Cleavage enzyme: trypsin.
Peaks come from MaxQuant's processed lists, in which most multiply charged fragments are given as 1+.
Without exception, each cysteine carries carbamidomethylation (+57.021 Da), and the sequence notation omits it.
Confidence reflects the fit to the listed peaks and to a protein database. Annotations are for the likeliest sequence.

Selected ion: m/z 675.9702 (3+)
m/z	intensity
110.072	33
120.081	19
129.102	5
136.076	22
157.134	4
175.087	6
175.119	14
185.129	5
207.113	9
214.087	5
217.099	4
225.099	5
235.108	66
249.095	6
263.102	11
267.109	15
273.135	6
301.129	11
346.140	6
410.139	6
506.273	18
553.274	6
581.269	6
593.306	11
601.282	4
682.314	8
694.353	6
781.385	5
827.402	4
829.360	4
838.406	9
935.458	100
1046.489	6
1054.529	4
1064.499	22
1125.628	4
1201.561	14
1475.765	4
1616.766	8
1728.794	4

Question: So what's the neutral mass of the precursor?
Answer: 2024.889 Da [(m/z − 1.00728) × 3].

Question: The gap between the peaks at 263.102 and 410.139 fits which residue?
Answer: The match is methionine (M) with oxidation: gap 147.037, residue mass 147.035.

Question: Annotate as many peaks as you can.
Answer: 175.119 is y1 | 506.273 is y4 | 593.306 is y5 | 694.353 is y6 | 781.385 is y7 | 838.406 is y8 | 935.458 is y9 | 1064.499 is y10 | 1201.561 is y11 | 601.282 is y11++ | 1616.766 is y15 | 263.102 is b2 | 410.139 is b3 | 1046.489 is y10-H2O | 346.140 is b3-CH4SO | 235.108 is a2 | 267.109 is internal-HE | 110.072 is immonium H | 120.081 is immonium F

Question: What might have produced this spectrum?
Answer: {"DFM(+15.99)TSNIHEPGSTSPFSR": "very high"}

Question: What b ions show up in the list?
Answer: b2 and b3.

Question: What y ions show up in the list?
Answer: y1, y4, y5, y6, y7, y8, y9, y10, y11 and y15.